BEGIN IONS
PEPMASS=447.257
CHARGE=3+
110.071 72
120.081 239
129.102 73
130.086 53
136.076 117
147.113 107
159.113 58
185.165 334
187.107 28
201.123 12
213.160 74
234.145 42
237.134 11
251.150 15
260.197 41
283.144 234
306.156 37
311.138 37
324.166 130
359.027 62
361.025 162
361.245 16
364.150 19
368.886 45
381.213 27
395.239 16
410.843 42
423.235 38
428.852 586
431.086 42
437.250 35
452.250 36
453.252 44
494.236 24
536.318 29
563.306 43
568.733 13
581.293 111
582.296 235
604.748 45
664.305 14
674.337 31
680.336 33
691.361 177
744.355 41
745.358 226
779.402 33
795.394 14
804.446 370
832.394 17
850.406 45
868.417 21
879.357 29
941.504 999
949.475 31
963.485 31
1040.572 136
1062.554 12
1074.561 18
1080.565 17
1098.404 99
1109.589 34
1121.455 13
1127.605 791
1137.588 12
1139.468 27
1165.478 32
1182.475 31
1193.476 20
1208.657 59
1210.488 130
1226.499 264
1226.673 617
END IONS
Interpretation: IVSVHLQDSTLK
ID confidence: 99%
Molecular formula: C59H102N16O19
Monoisotopic mass: 1338.7507 Da
Cleavages seen: 10 of 11
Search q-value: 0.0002
Protein match: Biotin--protein ligase (HLCS, P50747)
Location: 16-27
Taxon: Homo sapiens
Residues whose order the peaks leave open: D8-S9
Interpreted peaks:
110.07	immonium H
129.10	y1-H2O
130.09	y1-NH3
147.11	y1
159.11	int VS-CO
185.17	a2
187.11	int VS
213.16	b2
237.13	int VH
251.15	int HL
260.20	y2
306.16	int SVH-H2O
324.17	int SVH
361.25	y3
423.24	int VSVH
437.25	int SVHL
494.24	int HLQD
536.32	b5
563.31	y5
674.34	y6-NH3
691.36	y6
804.45	y7
941.50	y8
1040.57	y9
1062.55	b10-H2O
1080.57	b10
1109.59	y10-H2O
1127.61	y10
1208.66	y11-H2O
1226.67	y11

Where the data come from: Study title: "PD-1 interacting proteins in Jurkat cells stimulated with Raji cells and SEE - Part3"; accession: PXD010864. The sample under study is from Homo sapiens. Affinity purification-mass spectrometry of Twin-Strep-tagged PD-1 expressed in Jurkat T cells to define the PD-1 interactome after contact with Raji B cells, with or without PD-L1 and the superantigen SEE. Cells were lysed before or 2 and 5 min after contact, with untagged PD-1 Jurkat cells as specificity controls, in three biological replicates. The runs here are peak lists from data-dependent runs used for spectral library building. Sample conditions: strain: Jurkat T cells with Raji B cells; material: cell lysate; extract: Strep-Tactin affinity purification of PD-1 complexes. The proteins had been digested by trypsin. The mass spectrometer was Orbitrap Fusion Lumos. Multiply charged fragments may be listed at their singly charged m/z, since the data were charge-deconvoluted.